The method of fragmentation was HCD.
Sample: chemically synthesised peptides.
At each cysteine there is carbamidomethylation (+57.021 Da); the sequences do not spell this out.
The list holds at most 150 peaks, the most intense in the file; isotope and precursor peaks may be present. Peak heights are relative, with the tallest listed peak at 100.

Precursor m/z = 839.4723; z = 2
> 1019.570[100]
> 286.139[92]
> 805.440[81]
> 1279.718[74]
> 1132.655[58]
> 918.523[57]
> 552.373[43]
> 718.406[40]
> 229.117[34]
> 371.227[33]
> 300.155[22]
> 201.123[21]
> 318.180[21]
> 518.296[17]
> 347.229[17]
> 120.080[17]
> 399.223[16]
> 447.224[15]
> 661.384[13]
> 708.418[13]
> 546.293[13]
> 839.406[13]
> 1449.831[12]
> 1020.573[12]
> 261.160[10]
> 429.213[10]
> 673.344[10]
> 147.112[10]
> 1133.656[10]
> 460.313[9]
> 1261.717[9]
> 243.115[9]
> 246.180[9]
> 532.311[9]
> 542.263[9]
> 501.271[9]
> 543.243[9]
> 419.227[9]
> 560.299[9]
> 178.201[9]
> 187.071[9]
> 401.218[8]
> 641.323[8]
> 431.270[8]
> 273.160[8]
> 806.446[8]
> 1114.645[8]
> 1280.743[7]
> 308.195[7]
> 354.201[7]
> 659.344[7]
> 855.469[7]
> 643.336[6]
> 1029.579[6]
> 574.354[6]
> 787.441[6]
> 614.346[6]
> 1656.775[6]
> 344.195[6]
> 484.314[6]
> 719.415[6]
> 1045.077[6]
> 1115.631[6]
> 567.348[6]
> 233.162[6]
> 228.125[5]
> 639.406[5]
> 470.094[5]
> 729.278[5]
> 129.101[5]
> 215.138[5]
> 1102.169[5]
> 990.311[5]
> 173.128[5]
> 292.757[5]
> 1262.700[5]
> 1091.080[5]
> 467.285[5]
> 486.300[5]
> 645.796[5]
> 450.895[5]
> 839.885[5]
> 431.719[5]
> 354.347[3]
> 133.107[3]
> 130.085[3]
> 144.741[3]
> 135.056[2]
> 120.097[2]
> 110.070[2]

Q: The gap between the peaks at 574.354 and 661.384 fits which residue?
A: Subtraction gives 87.030, which matches the residue mass of serine (S) (87.032).

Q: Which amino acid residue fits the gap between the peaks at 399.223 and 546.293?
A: The spacing of 147.070 matches phenylalanine (F), whose residue mass is 147.068.

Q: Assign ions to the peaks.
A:
120.080 → imm(F)
129.101 → y1-H2O
130.085 → y1-NH3
147.112 → y1
187.071 → internal EG
201.123 → a2
215.138 → internal LT
229.117 → b2
233.162 → internal LF-CO
246.180 → y2
261.160 → internal LF
286.139 → b3
300.155 → internal EGL
318.180 → internal GLF
347.229 → y3
371.227 → a4
399.223 → b4
447.224 → internal EGLF
460.313 → y4
518.296 → a5
546.293 → b5
574.354 → y5
661.384 → y6
718.406 → y7
719.415 → y7 13C
805.440 → y8
806.446 → y8 13C
918.523 → y9
1019.570 → y10
1020.573 → y10 13C
1114.645 → y11-H2O
1115.631 → y11-NH3
1132.655 → y11
1133.656 → y11 13C
1261.717 → y12-H2O
1262.700 → y12-NH3
1279.718 → y12
1449.831 → y14

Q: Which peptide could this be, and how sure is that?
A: VEGLFLTLSGSNLTVK, 99%

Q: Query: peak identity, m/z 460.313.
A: Identity of m/z 460.313: y4 - the last 4 residues (LTVK), charge 1+.

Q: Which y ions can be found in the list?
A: y1, y2, y3, y4, y5, y6, y7, y8, y9, y10, y11, y12 and y14.

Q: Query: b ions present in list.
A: b2, b3, b4 and b5.

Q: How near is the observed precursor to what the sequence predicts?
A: m/z (calc) = 839.4747; error = -2.9 ppm.